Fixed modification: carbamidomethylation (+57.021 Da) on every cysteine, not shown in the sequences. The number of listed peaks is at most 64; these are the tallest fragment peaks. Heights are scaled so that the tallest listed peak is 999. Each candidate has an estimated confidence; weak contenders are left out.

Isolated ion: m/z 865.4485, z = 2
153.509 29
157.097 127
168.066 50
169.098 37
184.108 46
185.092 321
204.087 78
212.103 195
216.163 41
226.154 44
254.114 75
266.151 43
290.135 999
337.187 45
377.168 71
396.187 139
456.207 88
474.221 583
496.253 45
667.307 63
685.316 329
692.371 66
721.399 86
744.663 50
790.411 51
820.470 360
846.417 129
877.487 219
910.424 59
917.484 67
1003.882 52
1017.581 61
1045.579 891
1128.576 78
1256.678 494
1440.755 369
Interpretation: KPPAAAGGAVGPAPNPSPSS (good, 90%)
Molecular formula: C75H120N22O25; Precursor error: +1.7 ppm; Matched intensity: 87%; Species: Mus musculus; Residues the ladder does not order: K1-P2, P3-A9, P12-A13, P14-N15, P18-S20
Assignments:
157.097 internal VG
169.098 internal PA
184.108 internal PN-CO
185.092 internal PS
212.103 internal PN
226.154 b2+
266.151 internal PPA
290.135 y3+
337.187 internal PPAA
377.168 y4+
396.187 internal PNPS
456.207 y5-H2O+
474.221 y5+
667.307 y7-H2O+
685.316 y7+
721.399 b9+
820.470 b10+
877.487 b11+
910.424 y10+
1017.581 a13+
1045.579 b13+
1256.678 b15+
1440.755 b17+

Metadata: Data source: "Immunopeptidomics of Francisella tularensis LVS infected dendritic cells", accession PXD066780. Protease: none. Acquisition was done on Q Exactive.